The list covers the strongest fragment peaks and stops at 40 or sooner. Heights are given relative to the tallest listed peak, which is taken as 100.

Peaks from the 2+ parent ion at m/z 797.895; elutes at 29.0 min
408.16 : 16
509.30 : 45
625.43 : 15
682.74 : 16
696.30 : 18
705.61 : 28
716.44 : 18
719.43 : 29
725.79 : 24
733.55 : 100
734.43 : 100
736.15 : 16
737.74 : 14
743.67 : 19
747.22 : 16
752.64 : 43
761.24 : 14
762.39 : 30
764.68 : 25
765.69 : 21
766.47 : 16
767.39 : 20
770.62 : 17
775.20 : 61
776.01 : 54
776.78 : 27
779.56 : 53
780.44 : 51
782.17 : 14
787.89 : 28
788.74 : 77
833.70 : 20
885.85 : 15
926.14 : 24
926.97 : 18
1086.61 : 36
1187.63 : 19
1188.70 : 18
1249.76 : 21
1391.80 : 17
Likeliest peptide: K(+57.02)C(+57.02)AGC(+57.02)KNPITGFGK
Confidence in the match: 0.55
Alternatives: (+57.02)-KC(+57.02)AGC(+57.02)KNPITGFGK (0.25); KC(+57.02)AGC(+57.02)K(+57.02)NPITGFGK (0.05)
Same sequence; the site is what is uncertain.
Labelled peaks (best match):
408.16: y4
509.30: y5
719.43: y7
1249.76: y12
625.43: y12^2+
705.61: y13^2+
762.39: b6
1086.61: b9
1187.63: b10
1391.80: b12
734.43: a6
788.74: prec-H2O^2+

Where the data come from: Species sampled: Mus musculus. Sample details: strain: C57BL/6J; material: soleus muscle; treatment: hypergravity. Cleavage enzyme: trypsin. Source instrument: LTQ Orbitrap Elite. MS2 resolution: low (0.5 m/z tolerance).